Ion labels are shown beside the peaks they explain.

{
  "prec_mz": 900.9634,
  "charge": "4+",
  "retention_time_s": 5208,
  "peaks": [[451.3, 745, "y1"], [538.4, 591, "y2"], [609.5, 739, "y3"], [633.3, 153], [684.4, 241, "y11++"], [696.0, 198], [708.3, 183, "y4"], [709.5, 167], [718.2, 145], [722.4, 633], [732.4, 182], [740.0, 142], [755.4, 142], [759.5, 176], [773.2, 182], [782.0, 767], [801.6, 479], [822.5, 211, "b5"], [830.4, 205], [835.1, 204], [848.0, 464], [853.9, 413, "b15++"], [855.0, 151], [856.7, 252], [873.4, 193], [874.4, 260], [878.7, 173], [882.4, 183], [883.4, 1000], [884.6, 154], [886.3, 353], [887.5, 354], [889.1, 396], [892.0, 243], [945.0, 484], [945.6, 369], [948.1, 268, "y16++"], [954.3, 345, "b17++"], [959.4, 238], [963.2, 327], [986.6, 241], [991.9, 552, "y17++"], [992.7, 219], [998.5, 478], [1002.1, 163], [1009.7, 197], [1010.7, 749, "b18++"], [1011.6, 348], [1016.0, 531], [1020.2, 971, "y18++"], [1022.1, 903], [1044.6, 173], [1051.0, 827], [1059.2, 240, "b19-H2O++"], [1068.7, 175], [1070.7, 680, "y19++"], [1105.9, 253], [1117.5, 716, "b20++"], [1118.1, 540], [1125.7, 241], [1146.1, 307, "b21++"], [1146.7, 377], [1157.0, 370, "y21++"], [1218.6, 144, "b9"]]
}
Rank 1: [TMTpro]-TTDEAPDALATATGSSIIDVGGEEASEVASK[TMTpro]
Match probability: 0.90
PTMs: a TMTpro tag on the N-terminus and a TMTpro tag on K31; Chemical formula: C139[13C]14H252N34[15N]4O60; Mass error: +1.6 ppm; Intensity explained: 36%; Backbone bonds with an ion: 15 of 30; Measured neutral mass: 3599.824 Da; Stretches of unproven order: T1-A5, P6-L9, T11-A12, S16-I17, D19-V20, G22-E27

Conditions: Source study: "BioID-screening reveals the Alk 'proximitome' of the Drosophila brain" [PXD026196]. The sample material stems from Drosophila melanogaster. Conditions of this sample: material: larval brain; extract: streptavidin pull-down of biotinylated proteins. Protease for the digest: trypsin. Instrument: Orbitrap Fusion Lumos (fragmentation by CID). Fragment masses are of low resolution, good to about 0.5 m/z.